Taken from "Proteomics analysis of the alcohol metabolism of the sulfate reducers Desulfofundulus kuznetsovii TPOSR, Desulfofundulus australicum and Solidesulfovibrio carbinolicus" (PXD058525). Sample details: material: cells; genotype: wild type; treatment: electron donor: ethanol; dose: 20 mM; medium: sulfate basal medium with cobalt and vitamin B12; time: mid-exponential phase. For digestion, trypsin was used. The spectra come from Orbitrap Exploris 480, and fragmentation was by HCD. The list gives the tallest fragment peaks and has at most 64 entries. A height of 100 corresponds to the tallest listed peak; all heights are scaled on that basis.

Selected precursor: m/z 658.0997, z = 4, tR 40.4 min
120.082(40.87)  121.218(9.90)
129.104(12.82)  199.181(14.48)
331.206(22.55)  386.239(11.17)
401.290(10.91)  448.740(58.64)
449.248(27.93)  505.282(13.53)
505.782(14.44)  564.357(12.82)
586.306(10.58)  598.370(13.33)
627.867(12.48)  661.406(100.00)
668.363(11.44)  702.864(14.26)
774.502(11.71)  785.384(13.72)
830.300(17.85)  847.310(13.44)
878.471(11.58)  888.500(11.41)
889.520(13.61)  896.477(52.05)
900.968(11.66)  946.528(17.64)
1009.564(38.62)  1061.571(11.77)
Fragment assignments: 661.406 is y5, 448.740 is b7²⁺, 896.477 is b7, 120.082 is imm. F, 1009.564 is b8, 331.206 is y5²⁺, 946.528 is y8, 505.782 is b8²⁺ isotope, 702.864 is b13-H2O²⁺, 785.384 is b14²⁺, 889.520 is y7, 505.282 is b8²⁺, 564.357 is y4, 774.502 is y6, 878.471 is b7-H2O, 668.363 is b5, 401.290 is y3
Best candidate: NRHFLLDIPGDGSFNGDLPYLLR [90%]
Molecular formula: C120H181N33O34
Theoretical neutral mass: 2628.3449 Da
Matched intensity: 72%
Cleavages seen: 10 of 22
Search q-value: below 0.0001
From protein: Elongation factor G (C3Y92_19550, A0A4P6HPS9)
Position in protein: 73-95
Observed mass: 2628.370 Da
Residues whose order the peaks leave open: N1-L5, L6-D7, P9-F14, L21-R23